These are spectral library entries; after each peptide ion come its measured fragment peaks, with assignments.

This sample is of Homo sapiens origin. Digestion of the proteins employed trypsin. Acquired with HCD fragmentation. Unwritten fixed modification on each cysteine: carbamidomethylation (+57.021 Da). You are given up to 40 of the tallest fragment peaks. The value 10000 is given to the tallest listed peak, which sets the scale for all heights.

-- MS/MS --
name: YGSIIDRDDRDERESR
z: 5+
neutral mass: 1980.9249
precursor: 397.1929
"ProductMz","INTENSITY","label"
"136.076","10000","Y immonium"
"338.672","7612","y(5)++"
"354.836","5498","y(8)+++"
"455.723","4299",""
"455.473","3521",""
"572.273","2367",""
"119.049","2003",""
"147.044","1796",""
"217.137","1759",""
"757.385","1674",""
"120.081","1571",""
"549.281","1558",""
"387.161","1224","internal DRD"
"129.102","1077",""
"515.574","1050",""
"104.053","911",""
"662.365","823",""
"175.119","772","y(1)"
"441.469","759",""
"329.670","750","y(5)-H2O++"
"262.151","698","y(2)"
"316.494","680","y(7)+++"
"274.151","627","y(4)++"
"545.284","626",""
"173.129","602",""
"441.218","575",""
"485.282","526",""
"536.280","510",""
"272.136","486","internal DR"
"334.161","482",""
"543.761","431",""
"700.363","423",""
"553.270","420",""
"334.411","417",""
"330.167","378",""
"510.300","370",""
"245.132","356",""
"391.193","340","y(3)"
"172.116","334",""
"521.247","332","y(12)+++"
Estimated confidence: 0.99

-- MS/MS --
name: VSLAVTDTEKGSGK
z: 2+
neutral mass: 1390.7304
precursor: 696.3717
"ProductMz","INTENSITY","label"
"922.446","10000","y(9)"
"1021.515","6274","y(10)"
"282.181","5361","b(3)-H2O"
"371.228","4551","b(4)"
"1092.547","4280","y(11)"
"129.102","3965","y(1)-H2O"
"300.191","3499","b(3)"
"821.404","2832","y(8)"
"187.107","2617","b(2)"
"272.160","2166","internal SLA"
"546.778","2155","y(11)++"
"603.322","2155","y(12)++"
"706.366","1903","y(7)"
"110.071","1868",""
"348.185","1719","y(4)"
"147.112","1681","y(1)"
"476.282","1539","y(5)"
"486.266","1460",""
"185.128","1403","internal LA"
"646.833","1354","y(13)++"
"130.087","1204","y(1)-NH3"
"201.122","830","internal SL"
"904.438","825","y(9)-H2O"
"511.259","801","y(10)++"
"343.234","775","a(4)"
"822.395","752",""
"1003.497","717","y(10)-H2O"
"159.112","692","a(2)"
"143.117","672",""
"414.722","626",""
"353.214","591","b(4)-H2O"
"136.075","571",""
"173.128","529","internal SL-CO"
"922.289","529",""
"628.327","499",""
"1206.597","489",""
"359.191","454","internal TEK"
"169.097","432","b(2)-H2O"
"1023.496","428",""
"175.119","424",""
Estimated confidence: 0.99